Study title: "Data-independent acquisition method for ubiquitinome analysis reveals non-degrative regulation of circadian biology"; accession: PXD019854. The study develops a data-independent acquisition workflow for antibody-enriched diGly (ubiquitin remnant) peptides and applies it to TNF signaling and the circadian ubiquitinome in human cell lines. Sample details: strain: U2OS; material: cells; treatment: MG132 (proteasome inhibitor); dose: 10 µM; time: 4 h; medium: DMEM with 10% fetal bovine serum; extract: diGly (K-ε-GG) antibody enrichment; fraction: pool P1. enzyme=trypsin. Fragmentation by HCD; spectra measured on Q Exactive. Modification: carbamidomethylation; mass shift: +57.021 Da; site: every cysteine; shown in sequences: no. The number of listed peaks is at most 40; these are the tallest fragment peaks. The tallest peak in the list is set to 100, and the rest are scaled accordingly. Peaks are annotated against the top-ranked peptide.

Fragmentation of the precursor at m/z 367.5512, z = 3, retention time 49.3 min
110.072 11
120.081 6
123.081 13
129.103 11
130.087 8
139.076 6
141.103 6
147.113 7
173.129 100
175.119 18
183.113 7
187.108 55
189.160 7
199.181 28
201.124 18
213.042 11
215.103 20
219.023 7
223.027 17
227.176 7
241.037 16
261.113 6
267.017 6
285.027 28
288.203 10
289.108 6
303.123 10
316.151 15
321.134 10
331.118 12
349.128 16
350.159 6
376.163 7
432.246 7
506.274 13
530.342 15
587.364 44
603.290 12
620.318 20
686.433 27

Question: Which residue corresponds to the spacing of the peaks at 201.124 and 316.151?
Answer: The gap equals 115.027 and corresponds to aspartate (D), which has a residue mass of 115.027.

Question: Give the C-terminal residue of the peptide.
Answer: R (arginine).

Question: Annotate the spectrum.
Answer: a2 (173.129), y4 (587.364), y5 (686.433), y1 (175.119), b2 (201.124), y3 (530.342), b3 (316.151), y2 (288.203), b2-H2O (183.113)

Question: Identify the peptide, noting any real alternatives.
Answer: SLDVVGK(+114.04)IR
Confidence in the match: 99%
Other contenders: none found

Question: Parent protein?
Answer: 5'-AMP-activated protein kinase catalytic subunit alpha-1 (PRKAA1, Q13131), residues 65 to 73.